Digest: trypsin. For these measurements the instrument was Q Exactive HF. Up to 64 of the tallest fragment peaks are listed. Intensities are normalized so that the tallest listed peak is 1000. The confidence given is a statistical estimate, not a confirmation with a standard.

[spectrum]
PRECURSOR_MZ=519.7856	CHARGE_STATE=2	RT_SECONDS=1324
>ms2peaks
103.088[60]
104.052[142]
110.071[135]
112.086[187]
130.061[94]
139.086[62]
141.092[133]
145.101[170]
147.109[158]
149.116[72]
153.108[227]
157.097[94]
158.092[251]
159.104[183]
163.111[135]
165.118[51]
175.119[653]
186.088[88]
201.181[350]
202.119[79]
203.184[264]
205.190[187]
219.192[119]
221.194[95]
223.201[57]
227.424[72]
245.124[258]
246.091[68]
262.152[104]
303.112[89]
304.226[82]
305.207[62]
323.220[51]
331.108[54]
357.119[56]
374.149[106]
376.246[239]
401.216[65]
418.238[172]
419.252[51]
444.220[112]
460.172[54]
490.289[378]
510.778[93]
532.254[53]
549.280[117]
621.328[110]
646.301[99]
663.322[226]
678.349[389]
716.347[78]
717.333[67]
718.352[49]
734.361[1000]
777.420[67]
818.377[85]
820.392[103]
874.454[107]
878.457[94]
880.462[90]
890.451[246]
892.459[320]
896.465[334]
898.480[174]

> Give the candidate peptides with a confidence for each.
(+304.21)-ANMGVSR (99%)

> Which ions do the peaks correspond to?
104.052 immonium M, 112.086 immonium R-NH3, 158.092 y1-NH3, 175.119 y1, 245.124 y2-NH3, 262.152 y2, 303.112 int NMG, 376.246 b1, 401.216 y4-NH3, 418.238 y4, 490.289 b2, 510.778 precursor-H2O^2, 532.254 y5-NH3, 549.280 y5, 621.328 b3, 646.301 y6-NH3, 663.322 y6, 678.349 b4, 777.420 b5

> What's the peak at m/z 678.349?
The identity of the m/z 678.349 peak is b4: the first 4 residues (ANMG), charge 1+.

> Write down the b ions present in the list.
b1, b2, b3, b4 and b5.